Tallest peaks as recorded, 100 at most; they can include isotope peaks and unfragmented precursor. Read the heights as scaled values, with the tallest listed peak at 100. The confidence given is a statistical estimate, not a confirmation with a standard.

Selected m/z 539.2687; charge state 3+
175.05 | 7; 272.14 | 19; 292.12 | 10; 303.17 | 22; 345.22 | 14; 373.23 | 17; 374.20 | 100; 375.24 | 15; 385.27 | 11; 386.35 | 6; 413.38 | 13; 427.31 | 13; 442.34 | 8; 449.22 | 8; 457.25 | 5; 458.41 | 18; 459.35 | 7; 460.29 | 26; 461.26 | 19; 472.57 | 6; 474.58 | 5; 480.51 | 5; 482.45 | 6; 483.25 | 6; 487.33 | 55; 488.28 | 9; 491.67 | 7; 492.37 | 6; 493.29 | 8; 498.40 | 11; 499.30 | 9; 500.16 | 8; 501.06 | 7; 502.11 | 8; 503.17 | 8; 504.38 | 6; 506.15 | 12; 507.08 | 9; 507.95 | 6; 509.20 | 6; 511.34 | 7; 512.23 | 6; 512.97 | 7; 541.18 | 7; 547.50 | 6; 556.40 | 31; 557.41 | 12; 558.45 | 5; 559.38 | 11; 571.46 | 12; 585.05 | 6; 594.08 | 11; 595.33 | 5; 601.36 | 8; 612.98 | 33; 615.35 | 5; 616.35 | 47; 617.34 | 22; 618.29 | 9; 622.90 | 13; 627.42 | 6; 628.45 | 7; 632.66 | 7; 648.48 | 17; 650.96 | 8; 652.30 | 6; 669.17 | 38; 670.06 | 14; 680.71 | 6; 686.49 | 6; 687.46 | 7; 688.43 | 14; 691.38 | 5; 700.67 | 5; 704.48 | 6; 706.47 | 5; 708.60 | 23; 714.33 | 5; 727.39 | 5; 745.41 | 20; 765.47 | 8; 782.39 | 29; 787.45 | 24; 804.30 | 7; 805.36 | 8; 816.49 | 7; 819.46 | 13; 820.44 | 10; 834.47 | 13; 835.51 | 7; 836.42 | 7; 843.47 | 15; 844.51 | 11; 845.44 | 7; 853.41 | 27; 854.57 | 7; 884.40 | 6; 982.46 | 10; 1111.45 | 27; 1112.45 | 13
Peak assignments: 175.05 = y1 +R | 303.17 = y2 +Q | 374.20 = y3 +A | 487.33 = y4 +L | 616.35 = y5 +E | 745.41 = y6 +E | 373.23 = y6++ | 816.49 = y7 +A | 594.08 = y10++ +EKL | 650.96 = y11++ +N | 708.60 = y12++ +D | 727.39 = y6-H2O | 782.39 = b7-H2O | 853.41 = b8-H2O | 427.31 = b8-H2O++ | 982.46 = b9-H2O | 1111.45 = b10-H2O | 556.40 = b10-H2O++ | 612.98 = b11-H2O++ | 648.48 = b12-H2O++ | 375.24 = y3 M+1 | 488.28 = y4 M+1 | 617.34 = y5 M+1 | 854.57 = b8-H2O M+1 | 1112.45 = b10-H2O M+1
Proposed sequence: EADNEKLAEELAQR, 99%
Mods: none | Chemical formula: C66H110N20O27 | Calculated mass: 1614.7849 Da | Mass error: -0.4 ppm | Matched intensity: 45% | Bonds covered: 10 of 13 | Neutral mass: 1614.784 Da

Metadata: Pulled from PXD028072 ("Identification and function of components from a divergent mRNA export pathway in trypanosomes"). Source species: Trypanosoma cruzi Dm28c. Conditions of this sample: strain: Dm28c; genotype: wild type. The protein sample was treated with trypsin for digestion. Run on LTQ Orbitrap XL ETD. Fragment masses are of low resolution, good to about 0.5 m/z.